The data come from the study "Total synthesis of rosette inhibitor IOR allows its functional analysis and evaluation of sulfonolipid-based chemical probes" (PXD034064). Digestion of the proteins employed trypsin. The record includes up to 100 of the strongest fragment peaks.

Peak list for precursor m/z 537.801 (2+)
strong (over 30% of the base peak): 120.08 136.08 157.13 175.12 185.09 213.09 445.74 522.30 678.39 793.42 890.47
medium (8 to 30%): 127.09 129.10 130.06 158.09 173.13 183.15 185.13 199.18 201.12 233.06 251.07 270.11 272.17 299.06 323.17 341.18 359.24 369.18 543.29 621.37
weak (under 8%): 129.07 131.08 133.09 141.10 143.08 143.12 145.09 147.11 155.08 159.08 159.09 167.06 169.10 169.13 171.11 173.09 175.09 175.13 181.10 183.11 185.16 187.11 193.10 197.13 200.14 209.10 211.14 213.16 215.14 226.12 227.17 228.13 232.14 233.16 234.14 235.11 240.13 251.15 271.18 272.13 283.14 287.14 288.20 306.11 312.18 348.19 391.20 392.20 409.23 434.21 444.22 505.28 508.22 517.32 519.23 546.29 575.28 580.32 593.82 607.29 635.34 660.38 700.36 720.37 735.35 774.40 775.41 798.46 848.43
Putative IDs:
  AIPDGVYALR | 99%
Modified residues: none | Calculated mass: 1073.5869 Da | Matched intensity: 59% | Bonds covered: 8 of 9 | Protein match: Leucine rich repeat containing protein 40 (PTSG_05567, F2UBK6) | Location: 124-133 | Neutral mass: 1073.587 Da | Residues whose order the peaks leave open: A1-I2
Annotation: imm Y 136.08, a2+ 157.13, y1-NH3+ 158.09, y1+ 175.12, int IP-CO 183.15, int PD-CO 185.09, b2+ 185.13, int IP 211.14, int PD 213.09, int YA 235.11, int PDG 270.11, y2-NH3+ 271.18, int DGV 272.13, y2+ 288.20, int YAL 348.19, y3+ 359.24, int PDGV 369.18, int GVYA 391.20, y8++ 445.74, y4-NH3+ 505.28, y4+ 522.30, y5+ 621.37, y6+ 678.39, y7-H2O+ 775.41, y7+ 793.42, y8+ 890.47